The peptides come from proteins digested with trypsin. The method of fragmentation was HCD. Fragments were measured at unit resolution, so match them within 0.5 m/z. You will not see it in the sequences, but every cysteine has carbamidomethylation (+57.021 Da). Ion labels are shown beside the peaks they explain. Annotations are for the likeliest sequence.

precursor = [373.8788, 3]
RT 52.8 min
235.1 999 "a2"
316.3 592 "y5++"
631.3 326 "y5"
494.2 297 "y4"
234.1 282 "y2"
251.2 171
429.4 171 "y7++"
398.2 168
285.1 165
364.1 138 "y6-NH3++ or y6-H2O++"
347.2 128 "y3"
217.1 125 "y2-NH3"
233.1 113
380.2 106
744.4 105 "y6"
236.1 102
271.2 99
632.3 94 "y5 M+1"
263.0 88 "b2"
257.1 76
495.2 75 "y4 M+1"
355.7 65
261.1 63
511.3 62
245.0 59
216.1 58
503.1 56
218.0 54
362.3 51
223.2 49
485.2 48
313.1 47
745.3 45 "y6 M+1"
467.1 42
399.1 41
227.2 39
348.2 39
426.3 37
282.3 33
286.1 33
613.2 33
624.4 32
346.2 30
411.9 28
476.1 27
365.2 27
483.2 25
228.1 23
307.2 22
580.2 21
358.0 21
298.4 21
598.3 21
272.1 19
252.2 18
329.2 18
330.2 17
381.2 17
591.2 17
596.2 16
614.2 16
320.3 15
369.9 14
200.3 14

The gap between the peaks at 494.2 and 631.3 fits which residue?
The distance between the peaks is 137.1, which fits the residue mass of histidine (H), 137.1.

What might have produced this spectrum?
DFLLHFLSK - 0.99

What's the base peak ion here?
m/z 235.1 is assigned as a2, that is, the first 2 residues (DF), charge 1+, minus CO.

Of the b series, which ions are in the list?
b2.

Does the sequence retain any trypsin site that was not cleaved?
It has none.

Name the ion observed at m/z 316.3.
The annotation at m/z 316.3 is y5++, which stands for the last 5 residues (HFLSK), charge 2+.